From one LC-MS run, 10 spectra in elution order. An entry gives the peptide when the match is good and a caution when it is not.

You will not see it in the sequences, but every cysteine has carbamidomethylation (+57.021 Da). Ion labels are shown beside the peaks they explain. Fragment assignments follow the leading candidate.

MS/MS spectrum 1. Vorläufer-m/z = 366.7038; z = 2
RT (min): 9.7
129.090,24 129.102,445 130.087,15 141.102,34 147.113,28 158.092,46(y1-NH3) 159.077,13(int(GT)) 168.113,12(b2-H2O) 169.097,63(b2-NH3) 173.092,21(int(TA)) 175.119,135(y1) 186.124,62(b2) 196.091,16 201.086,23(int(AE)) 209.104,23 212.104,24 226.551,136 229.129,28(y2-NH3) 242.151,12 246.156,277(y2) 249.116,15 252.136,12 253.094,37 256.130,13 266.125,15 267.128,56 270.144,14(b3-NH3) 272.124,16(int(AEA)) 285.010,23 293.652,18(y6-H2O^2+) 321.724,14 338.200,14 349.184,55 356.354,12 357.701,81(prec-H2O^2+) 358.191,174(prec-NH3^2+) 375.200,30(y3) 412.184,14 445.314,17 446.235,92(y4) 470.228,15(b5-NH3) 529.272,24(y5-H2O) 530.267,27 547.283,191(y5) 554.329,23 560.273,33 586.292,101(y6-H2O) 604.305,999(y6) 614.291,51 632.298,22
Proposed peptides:
- KGTAEAR | 98%

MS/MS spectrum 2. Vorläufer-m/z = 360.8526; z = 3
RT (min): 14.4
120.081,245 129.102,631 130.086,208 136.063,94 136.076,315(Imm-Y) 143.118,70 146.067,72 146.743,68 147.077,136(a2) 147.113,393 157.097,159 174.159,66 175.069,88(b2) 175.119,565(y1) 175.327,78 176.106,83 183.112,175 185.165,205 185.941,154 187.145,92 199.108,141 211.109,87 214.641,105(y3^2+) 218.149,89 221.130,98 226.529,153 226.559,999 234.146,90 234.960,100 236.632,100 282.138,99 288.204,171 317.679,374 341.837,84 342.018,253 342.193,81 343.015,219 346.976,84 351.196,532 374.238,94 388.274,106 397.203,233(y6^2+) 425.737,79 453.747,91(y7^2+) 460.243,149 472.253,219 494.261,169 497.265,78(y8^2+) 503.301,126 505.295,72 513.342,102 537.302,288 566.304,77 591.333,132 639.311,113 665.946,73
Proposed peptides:
- SSIYSDRPR | 55%
- other | 45%

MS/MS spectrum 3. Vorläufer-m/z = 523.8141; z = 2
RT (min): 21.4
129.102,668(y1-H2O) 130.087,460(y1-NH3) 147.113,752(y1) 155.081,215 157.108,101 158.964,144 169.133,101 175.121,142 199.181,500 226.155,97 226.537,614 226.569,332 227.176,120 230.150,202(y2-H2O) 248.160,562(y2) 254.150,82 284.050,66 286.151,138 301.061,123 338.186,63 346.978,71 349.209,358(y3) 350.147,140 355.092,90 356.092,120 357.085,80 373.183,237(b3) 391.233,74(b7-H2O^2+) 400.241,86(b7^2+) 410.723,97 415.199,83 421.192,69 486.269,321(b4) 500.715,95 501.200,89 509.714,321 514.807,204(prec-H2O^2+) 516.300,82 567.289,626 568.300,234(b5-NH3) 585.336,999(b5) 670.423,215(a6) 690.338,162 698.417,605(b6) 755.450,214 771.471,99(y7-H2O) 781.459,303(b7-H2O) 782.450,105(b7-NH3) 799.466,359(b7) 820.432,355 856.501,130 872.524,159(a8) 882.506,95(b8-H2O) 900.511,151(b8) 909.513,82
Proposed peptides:
- RTDLVITTK | 95%

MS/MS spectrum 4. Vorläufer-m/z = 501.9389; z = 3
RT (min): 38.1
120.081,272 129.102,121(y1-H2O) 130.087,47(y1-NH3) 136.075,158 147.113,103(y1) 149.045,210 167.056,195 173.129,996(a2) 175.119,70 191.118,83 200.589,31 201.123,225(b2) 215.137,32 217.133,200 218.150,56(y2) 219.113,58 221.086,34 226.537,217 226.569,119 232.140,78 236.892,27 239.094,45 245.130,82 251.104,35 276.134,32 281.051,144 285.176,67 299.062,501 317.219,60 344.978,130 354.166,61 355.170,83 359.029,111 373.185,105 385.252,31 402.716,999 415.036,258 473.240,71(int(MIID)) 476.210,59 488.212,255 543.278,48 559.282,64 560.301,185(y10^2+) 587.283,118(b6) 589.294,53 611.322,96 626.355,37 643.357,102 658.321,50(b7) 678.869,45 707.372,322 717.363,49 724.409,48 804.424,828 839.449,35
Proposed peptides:
- TVSPAMAMIIDRAK | 60%
- MIQRLTAEVENAK isolated at M+1 | 10%
- other | 30%

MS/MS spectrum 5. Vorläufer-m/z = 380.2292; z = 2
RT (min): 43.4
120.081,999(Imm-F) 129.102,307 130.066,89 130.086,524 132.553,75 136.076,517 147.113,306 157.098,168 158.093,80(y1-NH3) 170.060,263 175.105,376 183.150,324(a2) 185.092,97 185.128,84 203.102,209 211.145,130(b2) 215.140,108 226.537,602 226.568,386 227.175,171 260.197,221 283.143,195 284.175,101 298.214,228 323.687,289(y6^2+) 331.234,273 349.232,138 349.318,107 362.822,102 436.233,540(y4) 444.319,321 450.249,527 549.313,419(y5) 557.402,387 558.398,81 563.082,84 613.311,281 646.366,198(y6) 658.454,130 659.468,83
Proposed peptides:
- LPIGGFR | 45%
- other | 55%
Probable co-eluting peptide: TTLLALK [z=2] - y1 147.113, b2 203.102, y2 260.197, y3 331.234, y4 444.319, y5 557.402, y6 658.454

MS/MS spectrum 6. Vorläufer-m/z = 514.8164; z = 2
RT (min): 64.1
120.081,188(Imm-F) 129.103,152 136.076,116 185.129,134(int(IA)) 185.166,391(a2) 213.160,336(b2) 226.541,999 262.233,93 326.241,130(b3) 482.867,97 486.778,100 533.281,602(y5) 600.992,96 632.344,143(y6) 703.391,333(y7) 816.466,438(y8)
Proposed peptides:
- VIIAVPGGFR | 90%

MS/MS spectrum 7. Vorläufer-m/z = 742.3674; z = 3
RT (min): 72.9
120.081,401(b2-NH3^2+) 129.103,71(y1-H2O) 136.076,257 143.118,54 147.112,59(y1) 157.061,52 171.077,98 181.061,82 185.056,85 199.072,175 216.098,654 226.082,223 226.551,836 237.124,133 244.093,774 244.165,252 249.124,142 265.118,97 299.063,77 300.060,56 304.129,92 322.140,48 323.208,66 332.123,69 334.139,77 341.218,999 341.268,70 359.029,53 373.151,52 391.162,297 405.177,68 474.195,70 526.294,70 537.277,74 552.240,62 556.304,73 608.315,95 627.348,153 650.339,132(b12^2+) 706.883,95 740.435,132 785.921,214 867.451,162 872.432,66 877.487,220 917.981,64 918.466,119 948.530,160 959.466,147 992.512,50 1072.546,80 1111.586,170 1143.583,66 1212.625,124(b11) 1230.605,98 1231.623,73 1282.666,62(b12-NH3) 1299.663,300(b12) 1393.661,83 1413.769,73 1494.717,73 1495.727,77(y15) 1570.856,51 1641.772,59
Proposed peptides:
- VRPTEFDKPAASTCATTSASK | 35%
- other | 65%

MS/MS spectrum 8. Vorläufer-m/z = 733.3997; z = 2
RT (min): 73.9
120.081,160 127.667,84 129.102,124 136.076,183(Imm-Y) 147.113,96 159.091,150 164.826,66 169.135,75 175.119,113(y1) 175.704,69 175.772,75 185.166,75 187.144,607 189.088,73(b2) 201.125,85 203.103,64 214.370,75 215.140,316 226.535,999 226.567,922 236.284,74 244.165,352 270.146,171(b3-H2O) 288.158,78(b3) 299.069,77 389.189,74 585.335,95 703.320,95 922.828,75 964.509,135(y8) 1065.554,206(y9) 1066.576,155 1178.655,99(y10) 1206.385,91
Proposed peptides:
- TSVLTEDVYVLAR | 90%

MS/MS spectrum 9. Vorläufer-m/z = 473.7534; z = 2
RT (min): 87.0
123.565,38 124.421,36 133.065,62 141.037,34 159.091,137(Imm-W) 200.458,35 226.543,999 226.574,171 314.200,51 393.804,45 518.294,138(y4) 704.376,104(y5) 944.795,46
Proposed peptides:
- (ac)-SLWTEIR | 85%
- other | 15%

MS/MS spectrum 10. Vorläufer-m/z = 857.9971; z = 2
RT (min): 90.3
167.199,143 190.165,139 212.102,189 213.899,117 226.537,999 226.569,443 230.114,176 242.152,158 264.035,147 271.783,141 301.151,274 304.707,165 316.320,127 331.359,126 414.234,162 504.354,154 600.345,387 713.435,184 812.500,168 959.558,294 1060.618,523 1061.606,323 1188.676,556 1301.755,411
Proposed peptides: none found

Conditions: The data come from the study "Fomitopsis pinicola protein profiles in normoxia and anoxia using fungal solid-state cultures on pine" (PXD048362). Sample: Fomitopsis pinicola. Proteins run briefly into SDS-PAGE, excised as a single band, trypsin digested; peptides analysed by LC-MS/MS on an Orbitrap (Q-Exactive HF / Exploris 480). Digestion of the proteins employed trypsin. Data were collected on Orbitrap Exploris 480.